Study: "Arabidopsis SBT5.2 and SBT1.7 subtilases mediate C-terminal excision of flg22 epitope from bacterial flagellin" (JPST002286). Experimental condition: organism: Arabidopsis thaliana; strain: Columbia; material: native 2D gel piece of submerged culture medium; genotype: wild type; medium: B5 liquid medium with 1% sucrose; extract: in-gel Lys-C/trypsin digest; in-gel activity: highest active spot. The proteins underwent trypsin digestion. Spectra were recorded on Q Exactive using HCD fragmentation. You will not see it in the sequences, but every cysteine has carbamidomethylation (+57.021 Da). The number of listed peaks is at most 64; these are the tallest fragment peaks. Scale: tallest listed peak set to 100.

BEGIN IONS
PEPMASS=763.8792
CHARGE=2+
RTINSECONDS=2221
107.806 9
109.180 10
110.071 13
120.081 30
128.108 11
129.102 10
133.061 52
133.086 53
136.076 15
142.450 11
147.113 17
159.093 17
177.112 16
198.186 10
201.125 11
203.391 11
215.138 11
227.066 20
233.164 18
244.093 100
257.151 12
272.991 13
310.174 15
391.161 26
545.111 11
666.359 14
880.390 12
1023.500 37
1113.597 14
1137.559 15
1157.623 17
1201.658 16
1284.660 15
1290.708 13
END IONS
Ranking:
1. DQFLDIEAWVYK | near certain, 99%
Calculated mass: 1525.7453 Da; Precursor error: -0.9 ppm; Share of listed intensity explained: 45%; Bonds covered: 6 of 11; Measured neutral mass: 1525.744 Da
Fragment annotation: 120.081 imm. F | 129.102 y1-H2O+ | 136.076 imm. Y | 147.113 y1+ | 159.093 imm. W | 227.066 b2-NH3+ | 244.093 b2+ | 310.174 y2+ | 391.161 b3+ | 666.359 y5+ | 1023.500 y8+